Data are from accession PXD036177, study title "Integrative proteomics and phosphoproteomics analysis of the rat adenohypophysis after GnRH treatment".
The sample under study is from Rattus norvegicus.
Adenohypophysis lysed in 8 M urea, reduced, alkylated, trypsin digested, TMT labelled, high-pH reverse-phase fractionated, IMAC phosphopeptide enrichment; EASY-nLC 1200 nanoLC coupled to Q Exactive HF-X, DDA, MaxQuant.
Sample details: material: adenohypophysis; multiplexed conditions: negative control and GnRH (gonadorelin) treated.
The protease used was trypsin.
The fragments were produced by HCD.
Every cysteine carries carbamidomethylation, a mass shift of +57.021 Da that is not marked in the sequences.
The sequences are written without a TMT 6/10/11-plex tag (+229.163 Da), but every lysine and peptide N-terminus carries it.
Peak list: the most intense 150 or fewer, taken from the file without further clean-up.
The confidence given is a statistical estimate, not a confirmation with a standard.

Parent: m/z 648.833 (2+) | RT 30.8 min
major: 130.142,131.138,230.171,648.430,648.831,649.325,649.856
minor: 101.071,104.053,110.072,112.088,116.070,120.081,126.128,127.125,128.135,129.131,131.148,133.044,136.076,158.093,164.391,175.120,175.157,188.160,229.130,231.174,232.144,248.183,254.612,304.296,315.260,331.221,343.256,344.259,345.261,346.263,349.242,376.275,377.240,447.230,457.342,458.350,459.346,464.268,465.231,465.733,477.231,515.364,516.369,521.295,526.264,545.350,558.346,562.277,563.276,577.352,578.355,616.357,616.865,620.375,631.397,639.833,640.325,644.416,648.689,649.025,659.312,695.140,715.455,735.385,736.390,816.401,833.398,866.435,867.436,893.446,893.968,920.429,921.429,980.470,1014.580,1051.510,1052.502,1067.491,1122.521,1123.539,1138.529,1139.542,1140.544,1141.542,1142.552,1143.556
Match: FSGVDMNAAR
Probability: 0.99
Chemical formula: C52[13C]4H90N15[15N]O17S; Theoretical neutral mass: 1295.6495 Da; Intensity explained: 51%; Bonds covered: 8 of 9; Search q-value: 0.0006; Residues whose order the peaks leave open: V4-D5
Labelled peaks: 104.053 [imm. M], 112.088 [imm. R-NH3], 120.081 [imm. F], 126.128 [reporter ion], 127.125 [reporter ion], 128.135 [reporter ion], 129.131 [reporter ion], 130.142 [reporter ion], 131.138 [reporter ion], 131.148 [reporter ion], 158.093 [y1-NH3], 175.120 [y1], 229.130 [y2-NH3], 230.171 [intact tag], 231.174 [intact tag isotope], 349.242 [a1], 377.240 [b1], 464.268 [b2], 521.295 [b3], 562.277 [y5], 563.276 [y5 isotope], 639.833 [parent-H2O 2+], 640.325 [parent-NH3 2+], 648.831 [parent 2+], 735.385 [b5], 736.390 [b5 isotope], 833.398 [y8], 866.435 [b6], 867.436 [b6 isotope], 920.429 [y9], 921.429 [y9 isotope], 980.470 [b7], 1051.510 [b8]